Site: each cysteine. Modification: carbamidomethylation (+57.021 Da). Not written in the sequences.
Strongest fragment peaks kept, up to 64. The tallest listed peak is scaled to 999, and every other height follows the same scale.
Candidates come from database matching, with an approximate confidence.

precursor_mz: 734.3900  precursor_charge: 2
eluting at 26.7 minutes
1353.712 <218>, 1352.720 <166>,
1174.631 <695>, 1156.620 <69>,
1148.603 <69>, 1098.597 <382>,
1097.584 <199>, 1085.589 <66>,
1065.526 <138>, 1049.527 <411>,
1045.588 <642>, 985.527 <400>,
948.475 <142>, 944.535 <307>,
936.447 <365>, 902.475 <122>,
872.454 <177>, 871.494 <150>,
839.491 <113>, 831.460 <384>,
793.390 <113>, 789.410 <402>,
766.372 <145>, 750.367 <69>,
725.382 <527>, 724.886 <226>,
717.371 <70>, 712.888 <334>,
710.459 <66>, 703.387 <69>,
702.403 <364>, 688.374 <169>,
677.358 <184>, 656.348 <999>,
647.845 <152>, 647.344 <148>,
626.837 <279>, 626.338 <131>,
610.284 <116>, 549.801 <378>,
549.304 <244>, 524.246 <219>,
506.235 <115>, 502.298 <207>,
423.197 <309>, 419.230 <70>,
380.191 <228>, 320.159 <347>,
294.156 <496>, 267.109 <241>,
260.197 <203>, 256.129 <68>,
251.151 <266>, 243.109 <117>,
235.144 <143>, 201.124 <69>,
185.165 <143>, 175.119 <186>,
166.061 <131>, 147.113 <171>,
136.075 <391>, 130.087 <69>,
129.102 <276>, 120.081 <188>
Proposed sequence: [Carbamyl]-IHETIESINQLK, secure, 99%
PTMs: carbamylation on the N-terminus
Elemental formula: C63H106N18O22
Explained intensity: 45%
Backbone bonds with an ion: 9 of 11
Residues whose order the peaks leave open: S7-I8, N9-Q10
Explained peaks: a1 = 129.10, y1-NH3 = 130.09, y1 = 147.11, int(SI) = 201.12, int(NQ) = 243.11, y2 = 260.20, int(HE) = 267.11, b2 = 294.16, b3 = 423.20, y4 = 502.30, b4-H2O = 506.24, b4 = 524.25, y11-H2O(2+) = 647.34, y11-H2O(2+) 13C = 647.85, y11(2+) = 656.35, parent-H2O(2+) = 725.38, b6 = 766.37, y7 = 831.46, y8 = 944.54, b8-H2O = 948.48, y9 = 1045.59, y10-H2O = 1156.62, y10 = 1174.63

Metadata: Taxon: Homo sapiens. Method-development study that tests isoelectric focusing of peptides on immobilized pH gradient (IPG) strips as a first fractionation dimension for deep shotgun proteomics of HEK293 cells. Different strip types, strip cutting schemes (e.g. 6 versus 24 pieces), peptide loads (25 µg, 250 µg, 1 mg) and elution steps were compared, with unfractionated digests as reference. Experimental condition: run type: fraction series; strain: HEK293; material: cells; fraction: 09. Peptides were produced with trypsin as the protease. Fragmentation method: HCD.